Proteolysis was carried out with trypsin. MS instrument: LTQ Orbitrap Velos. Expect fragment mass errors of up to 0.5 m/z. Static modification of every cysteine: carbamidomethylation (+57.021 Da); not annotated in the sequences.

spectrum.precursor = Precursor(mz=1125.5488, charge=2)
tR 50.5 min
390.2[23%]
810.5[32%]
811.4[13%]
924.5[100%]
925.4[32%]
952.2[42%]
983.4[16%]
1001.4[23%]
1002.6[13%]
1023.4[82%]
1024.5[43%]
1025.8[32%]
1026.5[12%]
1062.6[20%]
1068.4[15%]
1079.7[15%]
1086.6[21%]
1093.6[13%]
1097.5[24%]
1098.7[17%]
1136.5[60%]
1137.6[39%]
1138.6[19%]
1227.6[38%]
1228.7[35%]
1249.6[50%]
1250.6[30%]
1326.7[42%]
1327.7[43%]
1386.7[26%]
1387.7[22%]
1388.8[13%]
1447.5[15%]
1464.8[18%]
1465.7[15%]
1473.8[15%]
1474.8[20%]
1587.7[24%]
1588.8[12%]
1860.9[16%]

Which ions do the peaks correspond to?
y3+: 390.2
y7+: 810.5
y8+: 924.5
y9+: 1023.4
y10+: 1136.5
y11+: 1249.6
y12+: 1386.7
y13+: 1473.8
y14+: 1587.7
y16++: 952.2
b8+: 1001.4
b10+: 1227.6
b11+: 1326.7
b16+: 1860.9
b8-H2O+: 983.4
b9-NH3+: 1097.5
a9+: 1086.6
y7+ M+1: 811.4
y8+ M+1: 925.4
b8+ M+1: 1002.6
y9+ M+1: 1024.5
b9-NH3+ M+1: 1098.7
y10+ M+1: 1137.6
b10+ M+1: 1228.7
y11+ M+1: 1250.6
b11+ M+1: 1327.7
y12+ M+1: 1387.7
y14+ M+1: 1588.8

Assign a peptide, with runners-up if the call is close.
SLFWENSHLLVNSFADNTR (high, 99%)

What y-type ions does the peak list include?
y3, y7, y8, y9, y10, y11, y12, y13, y14 and y16.